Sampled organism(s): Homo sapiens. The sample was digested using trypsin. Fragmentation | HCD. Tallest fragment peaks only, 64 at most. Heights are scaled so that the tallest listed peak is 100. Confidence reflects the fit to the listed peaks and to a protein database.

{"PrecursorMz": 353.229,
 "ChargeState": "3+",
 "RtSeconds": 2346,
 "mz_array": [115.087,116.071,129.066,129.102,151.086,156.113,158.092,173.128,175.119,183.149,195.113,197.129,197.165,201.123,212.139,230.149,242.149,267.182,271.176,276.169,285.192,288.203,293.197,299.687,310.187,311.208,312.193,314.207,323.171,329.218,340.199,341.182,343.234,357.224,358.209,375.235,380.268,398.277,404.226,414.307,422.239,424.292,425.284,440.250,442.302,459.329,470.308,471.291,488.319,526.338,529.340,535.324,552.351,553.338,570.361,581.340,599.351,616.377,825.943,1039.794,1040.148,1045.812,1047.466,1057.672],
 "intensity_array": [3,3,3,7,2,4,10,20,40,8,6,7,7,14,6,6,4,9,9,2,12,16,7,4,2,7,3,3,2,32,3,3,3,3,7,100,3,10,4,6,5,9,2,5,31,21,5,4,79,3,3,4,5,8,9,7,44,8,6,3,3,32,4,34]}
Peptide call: KTVLQLSLR (99%)
Modified residues: none
Theoretical neutral mass: 1056.6655 Da
Protein: Serine/threonine-protein kinase VRK1 (VRK1, Q99986)
Residues: 152-160
Species: Homo sapiens
Precursor neutral mass: 1056.665 Da
Order taken from the database: K1-T2
Interpreted peaks:
| m/z | ion |
|---|---|
| 158.092 | y1-NH3 |
| 173.128 | internal TV-CO |
| 175.119 | y1 |
| 201.123 | internal TV |
| 212.139 | b2-H2O |
| 230.149 | b2 |
| 242.149 | internal LQ |
| 271.176 | y2-NH3 |
| 288.203 | y2 |
| 299.687 | y5-H2O++ |
| 311.208 | b3-H2O |
| 312.193 | b3-NH3 |
| 314.207 | internal TVL |
| 329.218 | b3 |
| 357.224 | y3-H2O |
| 358.209 | y3-NH3 |
| 375.235 | y3 |
| 414.307 | a4 |
| 424.292 | b4-H2O |
| 442.302 | b4 |
| 470.308 | y4-H2O |
| 471.291 | y4-NH3 |
| 488.319 | y4 |
| 529.340 | precursor++ |
| 552.351 | b5-H2O |
| 553.338 | b5-NH3 |
| 570.361 | b5 |
| 599.351 | y5-NH3 |
| 616.377 | y5 |
| 1057.672 | precursor |